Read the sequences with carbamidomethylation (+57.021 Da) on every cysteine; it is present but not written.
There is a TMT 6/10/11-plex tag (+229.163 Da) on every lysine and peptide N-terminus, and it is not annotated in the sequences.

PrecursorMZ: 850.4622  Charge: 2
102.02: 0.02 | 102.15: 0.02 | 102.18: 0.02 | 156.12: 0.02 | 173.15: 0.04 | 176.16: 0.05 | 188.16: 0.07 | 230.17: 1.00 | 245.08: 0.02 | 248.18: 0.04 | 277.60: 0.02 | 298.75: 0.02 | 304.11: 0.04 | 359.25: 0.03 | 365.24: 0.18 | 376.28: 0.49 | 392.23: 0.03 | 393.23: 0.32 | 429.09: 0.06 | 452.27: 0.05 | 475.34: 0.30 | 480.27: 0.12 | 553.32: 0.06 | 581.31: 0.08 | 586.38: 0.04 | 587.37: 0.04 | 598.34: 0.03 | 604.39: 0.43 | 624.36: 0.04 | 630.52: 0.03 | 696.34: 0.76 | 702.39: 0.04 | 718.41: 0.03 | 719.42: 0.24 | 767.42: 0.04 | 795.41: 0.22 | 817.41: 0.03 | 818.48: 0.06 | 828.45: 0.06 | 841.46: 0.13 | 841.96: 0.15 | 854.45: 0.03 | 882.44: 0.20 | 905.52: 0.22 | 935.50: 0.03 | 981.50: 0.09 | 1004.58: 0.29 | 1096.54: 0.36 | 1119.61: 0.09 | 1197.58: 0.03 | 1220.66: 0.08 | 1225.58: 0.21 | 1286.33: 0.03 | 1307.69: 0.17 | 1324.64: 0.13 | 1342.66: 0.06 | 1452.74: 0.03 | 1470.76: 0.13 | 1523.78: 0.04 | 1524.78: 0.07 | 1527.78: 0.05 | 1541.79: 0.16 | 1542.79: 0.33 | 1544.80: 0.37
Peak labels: intact tag = 230.17, int DE = 245.08, int STD = 304.11, y1-NH3 = 359.25, a1 = 365.24, y1 = 376.28, b1 = 393.23, a2 = 452.27, y2 = 475.34, b2 = 480.27, a3 = 553.32, b3 = 581.31, y3-H2O = 586.38, y3 = 604.39, b4 = 696.34, y4-NH3 = 702.39, y4 = 719.42, a5 = 767.42, b5 = 795.41, y5 = 818.48, precursor-H2O(2+) = 841.46, precursor-H2O(2+) iso1 = 841.96, a6 = 854.45, b6 = 882.44, y6 = 905.52, b7 = 981.50, y7 = 1004.58, b8 = 1096.54, y8 = 1119.61, a9 = 1197.58, y9 = 1220.66, b9 = 1225.58, y10 = 1307.69, b10 = 1324.64
Likeliest peptide: YSTDVSVDEVK (high, 99%)
PTMs: only the fixed ones; Calculated mass: 1698.9082 Da; Mass error: +1.0 ppm; Species: Rattus norvegicus; Neutral mass: 1698.910 Da; Residues the ladder does not order: none

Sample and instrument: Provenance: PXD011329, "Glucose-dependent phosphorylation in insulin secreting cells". Species of origin: Rattus norvegicus. Experimental condition: strain: INS-1E; material: cell lysate; medium: Krebs-Ringer bicarbonate HEPES buffer; multiplexed conditions: high glucose 16.7 mM and low glucose 2.5 mM at 5, 30 and 60 min. Protease used: trypsin. The data come from LTQ Orbitrap Elite.